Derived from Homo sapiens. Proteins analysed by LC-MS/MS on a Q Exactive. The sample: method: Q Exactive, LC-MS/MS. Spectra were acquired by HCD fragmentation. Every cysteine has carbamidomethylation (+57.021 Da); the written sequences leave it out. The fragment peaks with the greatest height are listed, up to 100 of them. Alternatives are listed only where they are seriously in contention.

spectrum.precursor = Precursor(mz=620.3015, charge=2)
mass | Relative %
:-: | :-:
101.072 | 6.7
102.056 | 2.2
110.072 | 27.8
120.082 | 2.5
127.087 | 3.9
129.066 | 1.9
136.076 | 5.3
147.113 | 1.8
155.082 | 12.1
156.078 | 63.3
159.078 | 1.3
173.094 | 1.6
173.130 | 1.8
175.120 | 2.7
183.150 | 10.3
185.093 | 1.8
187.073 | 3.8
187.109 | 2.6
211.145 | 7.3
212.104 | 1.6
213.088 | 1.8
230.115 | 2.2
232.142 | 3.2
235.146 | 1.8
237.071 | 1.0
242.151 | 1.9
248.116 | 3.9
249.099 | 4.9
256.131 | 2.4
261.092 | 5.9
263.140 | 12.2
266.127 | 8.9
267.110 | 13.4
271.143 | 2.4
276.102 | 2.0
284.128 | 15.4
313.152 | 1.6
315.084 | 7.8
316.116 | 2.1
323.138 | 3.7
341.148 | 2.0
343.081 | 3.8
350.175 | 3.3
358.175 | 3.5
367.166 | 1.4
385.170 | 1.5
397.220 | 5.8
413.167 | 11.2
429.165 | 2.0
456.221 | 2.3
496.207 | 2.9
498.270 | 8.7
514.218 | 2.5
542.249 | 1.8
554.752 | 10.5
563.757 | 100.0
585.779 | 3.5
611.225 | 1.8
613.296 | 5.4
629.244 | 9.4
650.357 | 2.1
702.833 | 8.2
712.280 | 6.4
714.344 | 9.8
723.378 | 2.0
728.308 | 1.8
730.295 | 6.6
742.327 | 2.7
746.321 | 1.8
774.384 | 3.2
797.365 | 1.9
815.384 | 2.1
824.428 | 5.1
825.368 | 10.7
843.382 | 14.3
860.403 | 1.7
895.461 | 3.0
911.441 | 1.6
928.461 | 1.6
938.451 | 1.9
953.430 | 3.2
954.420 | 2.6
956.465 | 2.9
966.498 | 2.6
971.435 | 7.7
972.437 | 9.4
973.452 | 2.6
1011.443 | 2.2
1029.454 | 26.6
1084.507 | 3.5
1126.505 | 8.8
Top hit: IPGEETDTIQH, confident
Modifications: none
Monoisotopic mass: 1238.5779 Da
Share of listed intensity explained: 71%
Cleavages seen: 9 of 10
From protein: Carnitine O-palmitoyltransferase 1, liver isoform (CPT1A, P50416)
Protein positions: 317-327
Protein's organism: Homo sapiens
Neutral mass: 1238.588 Da
Annotated peaks: 156.078: y(1), 397.220: y(3), 498.270: y(4), 613.296: y(5), 714.344: y(6), 972.437: y(8), 1029.454: y(9), 1126.505: y(10), 563.757: y(10)++, 211.145: b(2), 742.327: b(7), 843.382: b(8), 956.465: b(9), 1084.507: b(10), 266.127: y(2)-H2O, 267.110: y(2)-NH3, 954.420: y(8)-H2O, 1011.443: y(9)-H2O, 554.752: y(10)-H2O++, 825.368: b(8)-H2O, 938.451: b(9)-H2O, 183.150: a(2), 815.384: a(8), 127.087: int PG-CO, 155.082: int PG, 159.078: int GE-CO, 187.073: int GE, 242.151: int IQ, 284.128: int PGE, 316.116: int GEE, 413.167: int PGEE, 514.218: int PGEET, 629.244: int PGEETD, 101.072: imm. Q, 102.056: imm. E, 110.072: imm. H